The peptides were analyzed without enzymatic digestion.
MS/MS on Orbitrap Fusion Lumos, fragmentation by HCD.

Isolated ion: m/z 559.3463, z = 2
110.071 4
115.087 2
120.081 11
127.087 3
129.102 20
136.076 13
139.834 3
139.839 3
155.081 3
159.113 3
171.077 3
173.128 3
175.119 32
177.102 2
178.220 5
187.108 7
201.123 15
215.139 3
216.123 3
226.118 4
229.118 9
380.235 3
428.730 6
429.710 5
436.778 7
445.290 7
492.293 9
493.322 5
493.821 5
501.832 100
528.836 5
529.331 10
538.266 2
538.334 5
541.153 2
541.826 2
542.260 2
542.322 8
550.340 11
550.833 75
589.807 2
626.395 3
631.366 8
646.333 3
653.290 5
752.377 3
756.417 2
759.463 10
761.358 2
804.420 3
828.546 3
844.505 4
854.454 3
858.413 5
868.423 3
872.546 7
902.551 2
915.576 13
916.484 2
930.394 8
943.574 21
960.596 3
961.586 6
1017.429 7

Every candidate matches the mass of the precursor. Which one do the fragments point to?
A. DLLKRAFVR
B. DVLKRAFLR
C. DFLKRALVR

DLLKRAFVR, option A.

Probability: 98%
Peak identities: imm(F) (120.081), y1 (175.119), a2 (201.123), b2 (229.118), y6-17(2+) (380.235), y7-17(2+) (436.778), y7(2+) (445.290), y4 (492.293), y8-17(2+) (493.322), y8-17(2+) M+1 (493.821), y8(2+) (501.832), parent-18(2+) (550.340), parent-17(2+) (550.833), b5 (626.395), y5-17 (631.366), y6-17 (759.463), b7 (844.505), y7-17 (872.546), a8 (915.576), b8 (943.574)